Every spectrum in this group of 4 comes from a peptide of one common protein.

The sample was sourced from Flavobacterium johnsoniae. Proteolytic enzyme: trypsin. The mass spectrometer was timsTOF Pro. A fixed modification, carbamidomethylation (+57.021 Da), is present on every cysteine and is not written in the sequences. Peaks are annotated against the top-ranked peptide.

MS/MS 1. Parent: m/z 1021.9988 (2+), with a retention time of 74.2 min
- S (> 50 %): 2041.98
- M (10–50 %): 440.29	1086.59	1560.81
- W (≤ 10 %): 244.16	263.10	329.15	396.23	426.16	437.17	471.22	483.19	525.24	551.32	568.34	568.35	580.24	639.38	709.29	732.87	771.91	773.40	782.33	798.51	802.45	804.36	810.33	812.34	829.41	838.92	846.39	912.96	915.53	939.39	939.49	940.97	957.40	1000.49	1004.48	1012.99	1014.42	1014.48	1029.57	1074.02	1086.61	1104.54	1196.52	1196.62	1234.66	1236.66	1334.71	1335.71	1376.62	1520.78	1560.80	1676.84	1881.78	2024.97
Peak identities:
ion	m/z
y2	244.16
int AQPV	396.23
int YFD	426.16
y4	440.29
b4	483.19
y5-NH3	551.32
y5	568.35
b5	580.24
y6	639.38
b6	709.29
y14-H2O++	771.91
y7	802.45
b7	810.33
y15-H2O++	829.41
y8	915.53
b8-H2O	939.39
b8	957.40
parent-H2O++	1012.99
b9	1014.42
y9	1029.57
y10	1086.59
y12	1334.71
y12 M+1	1335.71
y14	1560.81
Possible sequences:
- GYFDPETFGNIYAQPVPK, 99%

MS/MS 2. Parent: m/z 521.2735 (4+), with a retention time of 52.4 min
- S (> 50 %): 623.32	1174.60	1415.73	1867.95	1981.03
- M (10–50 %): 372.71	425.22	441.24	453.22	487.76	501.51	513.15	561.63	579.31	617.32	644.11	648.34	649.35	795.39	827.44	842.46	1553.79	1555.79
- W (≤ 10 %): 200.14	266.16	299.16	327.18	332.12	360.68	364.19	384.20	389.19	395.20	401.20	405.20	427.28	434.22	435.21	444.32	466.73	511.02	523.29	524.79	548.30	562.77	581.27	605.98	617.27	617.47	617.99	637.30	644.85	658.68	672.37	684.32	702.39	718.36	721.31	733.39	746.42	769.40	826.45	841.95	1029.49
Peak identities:
ion	m/z
int KH	266.16
y6-NH3++	364.19
y6++	372.71
int EKH	395.20
b4	401.20
y3-NH3	427.28
y8++	487.76
y9++	523.29
y16+++	623.32
b6-H2O	648.34
b7	795.39
y7-NH3	826.45
y10	1174.60
y13	1553.79
y16	1867.95
y17	1981.03
Possible sequences:
- TLGEKHEIEAMVGNELRR, 99%

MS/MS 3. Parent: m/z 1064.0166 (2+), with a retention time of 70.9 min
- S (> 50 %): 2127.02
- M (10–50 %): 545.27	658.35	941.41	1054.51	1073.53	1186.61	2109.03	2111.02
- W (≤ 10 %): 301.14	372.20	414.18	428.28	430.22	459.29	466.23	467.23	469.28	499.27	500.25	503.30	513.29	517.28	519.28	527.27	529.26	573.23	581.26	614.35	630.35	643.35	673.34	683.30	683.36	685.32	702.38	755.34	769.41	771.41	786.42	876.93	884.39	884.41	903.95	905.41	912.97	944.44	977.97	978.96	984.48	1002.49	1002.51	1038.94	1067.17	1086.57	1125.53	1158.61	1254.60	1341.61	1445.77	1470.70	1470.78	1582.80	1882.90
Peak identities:
ion	m/z
b5-H2O	414.18
y4	466.23
b6-H2O	527.27
b6	545.27
y5	581.26
b7	658.35
b8	786.42
y17++	876.93
y8	884.39
y18-NH3++	903.95
y9	941.41
y19++	977.97
b10-H2O	984.48
b10	1002.49
y10	1054.51
b11	1073.53
y11	1125.53
a12	1158.61
b12	1186.61
y13	1341.61
parent	2127.02
Possible sequences:
- TAMAGIIQSEAIGTTTDFDGK, 99%

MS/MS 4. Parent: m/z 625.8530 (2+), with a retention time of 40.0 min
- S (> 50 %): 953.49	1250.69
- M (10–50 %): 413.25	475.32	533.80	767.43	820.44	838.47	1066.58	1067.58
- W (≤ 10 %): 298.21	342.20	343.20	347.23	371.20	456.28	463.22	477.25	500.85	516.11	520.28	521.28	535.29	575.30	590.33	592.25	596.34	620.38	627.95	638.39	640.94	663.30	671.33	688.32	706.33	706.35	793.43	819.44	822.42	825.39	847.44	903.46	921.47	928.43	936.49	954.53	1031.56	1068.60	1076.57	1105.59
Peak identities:
ion	m/z
b3	298.21
int LLD	342.20
y3	347.23
y4	475.32
y8++	477.25
int EYKV	520.28
y9++	533.80
y10++	590.33
y5-H2O	620.38
y5	638.39
y6	767.43
y7-H2O	820.44
y7	838.47
y8	953.49
y9	1066.58
parent	1250.69
Possible sequences:
- ALLDAEYKVTK, 99%

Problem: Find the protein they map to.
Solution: TonB-linked outer membrane protein, SusC/RagA family (SAMN05444388_102201, A0A1M5IPM4).

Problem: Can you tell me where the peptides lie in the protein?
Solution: TAMAGIIQSEAIGTTTDFDGK (53-73), ALLDAEYKVTK (499-509), TLGEKHEIEAMVGNELRR (581-598), GYFDPETFGNIYAQPVPK (1083-1100).

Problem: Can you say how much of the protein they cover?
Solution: Sequence coverage: 68/1110 residues, 6%.